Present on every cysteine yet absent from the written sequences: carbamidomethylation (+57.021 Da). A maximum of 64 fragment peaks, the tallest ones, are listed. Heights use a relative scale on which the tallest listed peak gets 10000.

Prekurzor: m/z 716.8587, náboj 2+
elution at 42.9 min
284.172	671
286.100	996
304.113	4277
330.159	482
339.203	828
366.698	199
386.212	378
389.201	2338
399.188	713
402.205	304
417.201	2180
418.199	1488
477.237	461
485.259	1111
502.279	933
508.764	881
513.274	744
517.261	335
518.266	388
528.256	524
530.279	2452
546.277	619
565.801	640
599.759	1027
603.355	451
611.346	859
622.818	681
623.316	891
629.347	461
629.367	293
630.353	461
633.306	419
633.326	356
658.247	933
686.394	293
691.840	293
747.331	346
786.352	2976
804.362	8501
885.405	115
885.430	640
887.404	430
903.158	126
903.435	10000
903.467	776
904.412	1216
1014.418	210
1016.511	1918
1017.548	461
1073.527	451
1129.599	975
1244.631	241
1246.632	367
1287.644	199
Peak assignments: 284.172 y2; 286.100 b3-H2O; 304.113 b3; 389.201 a4; 399.188 b4-H2O; 417.201 b4; 508.764 y9++; 528.256 y4-H2O; 530.279 b5; 546.277 y4; 611.346 b6-H2O; 622.818 y11++; 623.316 y11++ isotope; 629.347 b6; 633.306 y5; 747.331 y6; 786.352 y7-H2O; 804.362 y7; 885.430 y8-H2O; 903.435 y8; 1016.511 y9; 1129.599 y10; 1244.631 y11
Putative peptide: STDIIVGNSFDHK
Estimated probability: 50%
Other possibilities: STDLIVGNSFDHK (50%)
These differ only by I and L, which have the same mass.

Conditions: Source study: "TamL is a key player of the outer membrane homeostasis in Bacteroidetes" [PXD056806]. The sample was sourced from Flavobacterium johnsoniae. Conditions of this sample: medium: CYE medium. Digestion enzyme: trypsin. MS instrument: timsTOF Pro.